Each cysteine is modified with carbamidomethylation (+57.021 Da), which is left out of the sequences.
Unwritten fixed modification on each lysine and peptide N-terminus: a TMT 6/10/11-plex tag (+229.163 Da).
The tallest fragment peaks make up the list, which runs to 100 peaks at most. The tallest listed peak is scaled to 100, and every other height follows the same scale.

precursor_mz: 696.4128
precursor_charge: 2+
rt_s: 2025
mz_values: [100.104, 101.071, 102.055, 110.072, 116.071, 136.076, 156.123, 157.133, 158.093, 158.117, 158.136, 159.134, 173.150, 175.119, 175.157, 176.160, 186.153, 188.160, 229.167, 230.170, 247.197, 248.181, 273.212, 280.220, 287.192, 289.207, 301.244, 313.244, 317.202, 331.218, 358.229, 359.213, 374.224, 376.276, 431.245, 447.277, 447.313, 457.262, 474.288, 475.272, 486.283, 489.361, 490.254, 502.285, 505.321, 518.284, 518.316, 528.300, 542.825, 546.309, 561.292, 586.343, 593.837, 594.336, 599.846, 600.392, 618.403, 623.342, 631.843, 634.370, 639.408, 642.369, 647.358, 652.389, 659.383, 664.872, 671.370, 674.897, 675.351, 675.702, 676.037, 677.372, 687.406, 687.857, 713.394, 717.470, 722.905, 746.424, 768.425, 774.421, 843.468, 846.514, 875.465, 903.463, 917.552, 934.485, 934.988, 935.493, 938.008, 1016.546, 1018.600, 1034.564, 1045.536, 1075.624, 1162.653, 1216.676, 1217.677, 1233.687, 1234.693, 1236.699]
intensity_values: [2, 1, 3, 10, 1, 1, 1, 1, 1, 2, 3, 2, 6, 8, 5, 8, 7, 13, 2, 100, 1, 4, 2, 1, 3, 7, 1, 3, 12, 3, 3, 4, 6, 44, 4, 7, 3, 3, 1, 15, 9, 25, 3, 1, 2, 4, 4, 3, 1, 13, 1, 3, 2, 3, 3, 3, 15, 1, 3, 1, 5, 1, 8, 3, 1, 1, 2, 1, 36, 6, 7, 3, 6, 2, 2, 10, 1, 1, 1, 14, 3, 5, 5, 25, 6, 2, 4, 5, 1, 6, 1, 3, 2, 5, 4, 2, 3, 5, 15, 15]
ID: SGTAEVELK
Conf.: 0.99
PTMs: only the fixed ones; Calculated monoisotopic mass: 1390.8073 Da; Bond coverage: 8 of 8; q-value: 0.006; Source protein: Pyruvate kinase PKM (Pkm, P52480); Organism: Mus musculus; Neutral mass: 1390.811 Da; Residues the ladder does not order: none
Peak labels:
102.055  imm(E)
230.170  tag ion
289.207  a1
317.202  b1
374.224  b2
376.276  y1
447.277  a3
457.262  b3-H2O
475.272  b3
489.361  y2
518.316  a4
528.300  b4-H2O
546.309  b4
600.392  y3-H2O
618.403  y3
647.358  a5
675.351  b5
687.406  parent-H2O 2+
717.470  y4
746.424  a6
774.421  b6
846.514  y5
875.465  a7
903.463  b7
917.552  y6
1016.546  b8
1018.600  y7
1075.624  y8

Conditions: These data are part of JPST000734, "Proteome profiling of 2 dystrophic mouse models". This sample is of Mus musculus origin. Conditions of this sample: strain: C57BL/6 background; material: tibialis anterior muscle; health: mixed: healthy and Duchenne muscular dystrophy models; time: 16 weeks of age; multiplexed genotypes: wild type, mdx, mdx52 (3 mice each); fraction: IEF fraction 55. Protein digestion was performed with trypsin. Fragment spectra were generated by HCD and measured on Q Exactive.